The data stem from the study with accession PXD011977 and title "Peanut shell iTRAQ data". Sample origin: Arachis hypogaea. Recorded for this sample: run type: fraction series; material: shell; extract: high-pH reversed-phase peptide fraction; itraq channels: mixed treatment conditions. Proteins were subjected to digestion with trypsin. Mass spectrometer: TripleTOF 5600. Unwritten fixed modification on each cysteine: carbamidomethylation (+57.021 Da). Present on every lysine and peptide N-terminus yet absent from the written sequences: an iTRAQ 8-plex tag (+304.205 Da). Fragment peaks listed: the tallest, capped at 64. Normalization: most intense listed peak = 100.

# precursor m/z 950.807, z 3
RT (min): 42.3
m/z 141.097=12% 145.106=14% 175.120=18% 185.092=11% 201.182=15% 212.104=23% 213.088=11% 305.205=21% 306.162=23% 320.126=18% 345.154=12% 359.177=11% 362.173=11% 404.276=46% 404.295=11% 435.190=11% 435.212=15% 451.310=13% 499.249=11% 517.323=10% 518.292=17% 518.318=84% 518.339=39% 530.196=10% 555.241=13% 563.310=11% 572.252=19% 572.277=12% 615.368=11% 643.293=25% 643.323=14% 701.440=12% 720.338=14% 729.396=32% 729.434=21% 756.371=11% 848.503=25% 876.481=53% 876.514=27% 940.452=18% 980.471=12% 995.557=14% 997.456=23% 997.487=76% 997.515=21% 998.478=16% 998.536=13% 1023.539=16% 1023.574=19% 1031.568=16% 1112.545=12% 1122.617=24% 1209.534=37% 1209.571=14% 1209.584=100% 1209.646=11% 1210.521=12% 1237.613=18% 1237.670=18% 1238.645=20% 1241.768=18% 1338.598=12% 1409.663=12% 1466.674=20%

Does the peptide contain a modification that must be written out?
The answer is no.

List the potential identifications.
VNPNFFVDFGAEPDGPSLAHEMR [99%]

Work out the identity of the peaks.
175.120: y(1), 306.162: y(2), 572.252: y(4), 643.293: y(5), 756.371: y(6), 940.452: y(8), 997.487: y(9), 499.249: y(9)^2+, 1209.571: y(11), 1338.598: y(12), 1409.663: y(13), 1466.674: y(14), 404.276: b(1), 518.318: b(2), 615.368: b(3), 729.434: b(4), 876.481: b(5), 1023.539: b(6), 1122.617: b(7), 1237.670: b(8), 555.241: y(4)-NH3, 980.471: y(9)-NH3, 995.557: a(6), 1209.646: a(8), 185.092: internal PS